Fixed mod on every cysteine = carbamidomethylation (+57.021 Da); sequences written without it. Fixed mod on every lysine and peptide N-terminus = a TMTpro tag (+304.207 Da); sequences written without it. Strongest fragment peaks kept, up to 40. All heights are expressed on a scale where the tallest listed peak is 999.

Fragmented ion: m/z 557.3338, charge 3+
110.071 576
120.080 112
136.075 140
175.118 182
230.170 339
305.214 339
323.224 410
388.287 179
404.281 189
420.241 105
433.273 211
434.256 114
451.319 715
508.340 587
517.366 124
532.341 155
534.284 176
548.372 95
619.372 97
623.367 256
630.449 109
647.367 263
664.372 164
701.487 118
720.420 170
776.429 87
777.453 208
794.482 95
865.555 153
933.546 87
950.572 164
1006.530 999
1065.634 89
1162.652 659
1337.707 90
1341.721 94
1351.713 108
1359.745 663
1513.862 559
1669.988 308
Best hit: RYGLVGPN[Deamidated]GK 0.99
Formula: C63[13C]14H126N16[15N]4O20; Theoretical neutral mass: 1668.9808 Da; Bond coverage: 5 of 9
Explained peaks: y1 451.319 | y2 508.340 | y3 623.367 | y4 720.420 | b4 794.482 | b6 950.572 | b8 1162.652 | b3-NH3 664.372 | b6-NH3 933.546 | p 1669.988 | Y immonium 136.075 | cleaved tag 305.214

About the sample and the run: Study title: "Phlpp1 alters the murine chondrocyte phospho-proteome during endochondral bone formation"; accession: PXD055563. The sample was obtained from Mus musculus. The sample: material: chondrocytes; extract: total protein (unenriched); fraction: 12. Proteolysis was carried out with trypsin. The data come from Orbitrap Fusion Lumos.